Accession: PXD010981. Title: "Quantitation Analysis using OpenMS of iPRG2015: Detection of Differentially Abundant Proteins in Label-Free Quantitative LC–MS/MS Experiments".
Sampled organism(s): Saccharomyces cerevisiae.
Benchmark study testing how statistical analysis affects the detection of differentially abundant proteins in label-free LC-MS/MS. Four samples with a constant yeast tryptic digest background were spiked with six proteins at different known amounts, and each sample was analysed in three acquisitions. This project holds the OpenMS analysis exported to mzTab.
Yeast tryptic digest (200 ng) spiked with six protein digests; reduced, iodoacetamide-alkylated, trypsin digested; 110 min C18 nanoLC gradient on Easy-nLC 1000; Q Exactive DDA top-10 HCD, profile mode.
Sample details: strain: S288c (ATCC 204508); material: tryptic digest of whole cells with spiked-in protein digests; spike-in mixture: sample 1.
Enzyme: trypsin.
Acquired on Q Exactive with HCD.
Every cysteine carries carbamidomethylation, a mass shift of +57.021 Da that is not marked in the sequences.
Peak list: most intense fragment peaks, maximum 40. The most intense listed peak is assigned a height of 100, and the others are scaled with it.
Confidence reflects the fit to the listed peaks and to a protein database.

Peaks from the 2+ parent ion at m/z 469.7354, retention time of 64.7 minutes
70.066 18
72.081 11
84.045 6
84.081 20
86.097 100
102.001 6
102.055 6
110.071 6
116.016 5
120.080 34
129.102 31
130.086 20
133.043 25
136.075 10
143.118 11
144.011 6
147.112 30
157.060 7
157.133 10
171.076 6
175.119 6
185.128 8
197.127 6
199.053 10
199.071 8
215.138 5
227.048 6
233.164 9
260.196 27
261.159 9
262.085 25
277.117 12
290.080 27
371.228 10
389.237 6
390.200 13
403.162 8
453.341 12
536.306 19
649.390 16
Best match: CEIFELK - very strong
Precursor error: -1.8 ppm
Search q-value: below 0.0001
Order not shown by the fragments: C1-E2
Peaks accounted for: L/I immonium at 86.097; F immonium at 120.080; y1-18 at 129.102; y1 at 147.112; b2 at 290.080; y2 at 260.196; a1 at 133.043; a2 at 262.085; K-17 immonium at 84.081; y1-17 at 130.086; y4 at 536.306; y5 at 649.390; EIF internal at 390.200; FE internal at 277.117; y3-18 at 371.228; IF internal at 261.159; IF-28 internal at 233.164; b3 at 403.162; E-18 immonium at 84.045; y3 at 389.237; E immonium at 102.055